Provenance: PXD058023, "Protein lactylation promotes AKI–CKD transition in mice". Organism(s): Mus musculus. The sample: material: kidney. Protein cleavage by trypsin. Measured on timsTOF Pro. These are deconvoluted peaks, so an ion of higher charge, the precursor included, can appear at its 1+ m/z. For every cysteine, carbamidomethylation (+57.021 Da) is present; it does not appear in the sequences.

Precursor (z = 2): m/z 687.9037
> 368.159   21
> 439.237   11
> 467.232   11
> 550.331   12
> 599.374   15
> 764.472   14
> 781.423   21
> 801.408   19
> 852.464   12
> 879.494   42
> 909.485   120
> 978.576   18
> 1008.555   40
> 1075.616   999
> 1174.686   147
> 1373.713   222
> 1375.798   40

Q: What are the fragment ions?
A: 550.331 y4+, 764.472 y5+, 879.494 y6+, 978.576 y7+, 1075.616 y8+, 1174.686 y9+

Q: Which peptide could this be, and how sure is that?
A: SLVPVDK[hydroxyisobutyryl]VIYR
Probability: 90%

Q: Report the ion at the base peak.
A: Peak at m/z 1075.616, assigned y8+: the last 8 residues (PVDKVIYR), charge 1+.

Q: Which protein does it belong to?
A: Component of Sp100-rs (Csprs, Q99388), residues 70 to 80; the same sequence is also encoded elsewhere (other genes: 3).

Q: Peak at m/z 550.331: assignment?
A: m/z 550.331 is y4+: the last 4 residues (VIYR), charge 1+.

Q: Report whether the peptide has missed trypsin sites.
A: None present.